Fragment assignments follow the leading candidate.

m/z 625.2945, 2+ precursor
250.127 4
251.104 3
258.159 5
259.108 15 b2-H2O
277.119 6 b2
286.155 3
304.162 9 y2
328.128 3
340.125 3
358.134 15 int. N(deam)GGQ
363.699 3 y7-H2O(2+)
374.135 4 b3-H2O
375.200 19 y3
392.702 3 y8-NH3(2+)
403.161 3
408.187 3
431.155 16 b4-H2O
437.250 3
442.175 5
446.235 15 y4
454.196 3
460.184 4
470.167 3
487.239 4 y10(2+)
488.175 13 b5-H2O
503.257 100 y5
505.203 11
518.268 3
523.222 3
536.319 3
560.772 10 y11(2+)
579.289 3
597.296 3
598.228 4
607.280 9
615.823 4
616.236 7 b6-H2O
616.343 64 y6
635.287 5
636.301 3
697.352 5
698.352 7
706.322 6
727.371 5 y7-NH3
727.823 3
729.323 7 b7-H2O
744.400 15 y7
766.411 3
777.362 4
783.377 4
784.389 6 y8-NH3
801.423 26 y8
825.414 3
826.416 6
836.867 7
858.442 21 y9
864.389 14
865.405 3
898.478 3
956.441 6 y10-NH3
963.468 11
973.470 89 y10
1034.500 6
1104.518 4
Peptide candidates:
1. EFN(deam)GGQLGAAER 99%
Modifications: deamidation on N3 | Calculated monoisotopic mass: 1248.5735 Da | Cleavages seen: 10 of 11 | From protein: Lipoprotein (MXAN_1342, Q1DCM4) | Location: 93-104 | Taxon: Myxococcus xanthus | Neutral mass: 1248.574 Da | Order not shown by the fragments: E11-R12

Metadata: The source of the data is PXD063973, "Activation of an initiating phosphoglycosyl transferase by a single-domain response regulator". Origin (species): Myxococcus xanthus DK 1622. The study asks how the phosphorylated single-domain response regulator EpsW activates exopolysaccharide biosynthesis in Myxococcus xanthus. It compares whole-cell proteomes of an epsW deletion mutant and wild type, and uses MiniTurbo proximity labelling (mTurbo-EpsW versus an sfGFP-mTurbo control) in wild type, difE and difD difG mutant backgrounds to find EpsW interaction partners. Sample conditions: strain: DK1622 background; material: cells. Protein digestion was performed with trypsin. Fragmentation was carried out by HCD, with Orbitrap Exploris 480 as the instrument.